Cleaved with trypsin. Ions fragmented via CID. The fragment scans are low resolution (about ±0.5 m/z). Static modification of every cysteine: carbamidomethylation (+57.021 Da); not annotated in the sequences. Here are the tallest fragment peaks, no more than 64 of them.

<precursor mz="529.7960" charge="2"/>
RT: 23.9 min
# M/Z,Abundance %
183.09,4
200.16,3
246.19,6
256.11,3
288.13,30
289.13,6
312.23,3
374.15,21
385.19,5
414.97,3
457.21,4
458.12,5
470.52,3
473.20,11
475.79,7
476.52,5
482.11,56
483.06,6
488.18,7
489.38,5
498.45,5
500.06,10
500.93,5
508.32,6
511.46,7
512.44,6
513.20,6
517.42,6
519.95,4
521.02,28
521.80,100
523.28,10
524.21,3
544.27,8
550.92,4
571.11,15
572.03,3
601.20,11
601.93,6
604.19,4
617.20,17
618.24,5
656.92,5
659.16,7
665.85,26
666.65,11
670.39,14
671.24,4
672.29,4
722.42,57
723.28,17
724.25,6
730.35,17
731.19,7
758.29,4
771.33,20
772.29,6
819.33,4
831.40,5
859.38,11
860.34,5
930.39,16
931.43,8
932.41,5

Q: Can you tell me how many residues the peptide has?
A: Its length is 9 residues.

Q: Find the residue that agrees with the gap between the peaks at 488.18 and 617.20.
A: The step is 129.02; glutamate (E) has residue mass 129.04 and matches it.

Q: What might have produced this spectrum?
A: KAEIEAELR
Reliability: confident

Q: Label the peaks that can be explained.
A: y2 = 288.13, p-18^2+ = 521.02, b7 = 771.33, y6 = 730.35, y5 = 617.20, y8 = 930.39, b5 = 571.11, y7 = 859.38, y8 M+1 = 931.43, y4 = 488.18, y6 M+1 = 731.19, b7 M+1 = 772.29, y7 M+1 = 860.34, y5 M+1 = 618.24, b2-17 = 183.09, b2 = 200.16, b5 M+1 = 572.03